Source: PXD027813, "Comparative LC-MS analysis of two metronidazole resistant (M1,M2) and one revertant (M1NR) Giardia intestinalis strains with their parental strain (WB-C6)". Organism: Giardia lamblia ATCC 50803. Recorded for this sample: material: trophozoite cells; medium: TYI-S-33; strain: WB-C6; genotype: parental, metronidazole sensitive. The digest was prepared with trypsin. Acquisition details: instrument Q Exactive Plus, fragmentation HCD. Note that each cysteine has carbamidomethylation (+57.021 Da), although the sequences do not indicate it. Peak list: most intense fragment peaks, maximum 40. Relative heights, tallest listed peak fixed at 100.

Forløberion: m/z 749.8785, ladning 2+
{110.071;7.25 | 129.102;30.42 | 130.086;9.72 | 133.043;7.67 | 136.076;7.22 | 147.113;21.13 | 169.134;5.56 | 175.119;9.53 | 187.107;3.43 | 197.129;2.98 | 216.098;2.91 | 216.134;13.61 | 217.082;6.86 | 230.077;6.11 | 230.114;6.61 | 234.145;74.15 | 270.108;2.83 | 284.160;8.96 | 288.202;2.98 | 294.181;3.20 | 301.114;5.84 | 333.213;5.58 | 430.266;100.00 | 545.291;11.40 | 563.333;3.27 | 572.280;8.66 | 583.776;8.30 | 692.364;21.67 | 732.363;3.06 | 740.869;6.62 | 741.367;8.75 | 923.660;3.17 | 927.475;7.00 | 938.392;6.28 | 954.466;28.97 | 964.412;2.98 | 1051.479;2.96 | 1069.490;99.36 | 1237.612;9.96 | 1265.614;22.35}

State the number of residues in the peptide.
Residue count: 14.

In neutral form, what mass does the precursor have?
Evaluating 2 × (m/z − 1.00728) gives 1497.742 Da.

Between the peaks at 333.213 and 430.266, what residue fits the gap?
They sit 97.053 apart, and that matches proline (P) (residue mass 97.053).

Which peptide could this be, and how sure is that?
1) DTAQRPIGDDPVSK [0.99]

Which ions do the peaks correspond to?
{"129.102": "y(1)-H2O+", "130.086": "y(1)-NH3+", "147.113": "y(1)+", "169.134": "int. PV-CO", "187.107": "int. VS", "197.129": "int. PV", "216.134": "y(2)-H2O+", "217.082": "b(2)+", "234.145": "y(2)+", "270.108": "b(3)-H2O+", "284.160": "int. PVS", "333.213": "y(3)+", "430.266": "y(4)+", "545.291": "y(5)+", "572.280": "b(5)+", "583.776": "b(11)++", "692.364": "y(13)++", "740.869": "precursor-H2O++", "741.367": "precursor-NH3++", "927.475": "y(9)+", "954.466": "b(9)+", "1051.479": "b(10)-H2O+", "1069.490": "b(10)+", "1237.612": "a(12)+", "1265.614": "b(12)+"}